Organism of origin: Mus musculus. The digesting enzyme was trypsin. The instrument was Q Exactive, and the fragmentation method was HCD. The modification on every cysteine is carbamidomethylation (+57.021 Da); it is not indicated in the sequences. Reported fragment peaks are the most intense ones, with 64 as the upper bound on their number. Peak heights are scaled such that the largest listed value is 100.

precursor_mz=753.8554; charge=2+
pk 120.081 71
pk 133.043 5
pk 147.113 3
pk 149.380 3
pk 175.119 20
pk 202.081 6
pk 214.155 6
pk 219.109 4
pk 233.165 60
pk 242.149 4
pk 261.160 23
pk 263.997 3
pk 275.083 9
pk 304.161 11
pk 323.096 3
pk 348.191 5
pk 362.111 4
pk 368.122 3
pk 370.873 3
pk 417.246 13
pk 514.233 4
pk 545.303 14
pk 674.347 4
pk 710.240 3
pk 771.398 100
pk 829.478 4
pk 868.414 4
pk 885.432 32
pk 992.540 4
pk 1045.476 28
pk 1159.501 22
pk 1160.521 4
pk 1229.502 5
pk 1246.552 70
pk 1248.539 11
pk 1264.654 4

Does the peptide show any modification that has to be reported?
None to report.

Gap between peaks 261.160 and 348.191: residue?
Between the peaks lies a gap of 87.031, matching serine (S), for which the residue mass is 87.032.

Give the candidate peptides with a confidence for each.
FLSNCNPEQLER - high, 99%

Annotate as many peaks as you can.
F immonium = 120.081, C(cam) immonium = 133.043, y1 = 175.119, SN internal = 202.081, QL-CO internal = 214.155, a2 = 233.165, QL internal = 242.149, b2 = 261.160, NC internal = 275.083, y2 = 304.161, b3 = 348.191, SNC internal = 362.111, y3 = 417.246, y8-H2O++ = 514.233, y4 = 545.303, y5 = 674.347, y6 = 771.398, y7-NH3 = 868.414, y7 = 885.432, y8 = 1045.476, y9 = 1159.501, y10 = 1246.552

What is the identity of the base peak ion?
m/z 771.398, ion y6, the last 6 residues (PEQLER), charge 1+.

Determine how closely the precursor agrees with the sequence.
The calculated m/z comes out at 753.8539, for an error of +2.0 ppm.

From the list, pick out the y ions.
y1, y2, y3, y4, y5, y6, y7, y8, y9 and y10.

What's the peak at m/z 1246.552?
m/z 1246.552: y10, the last 10 residues (SNCNPEQLER), charge 1+.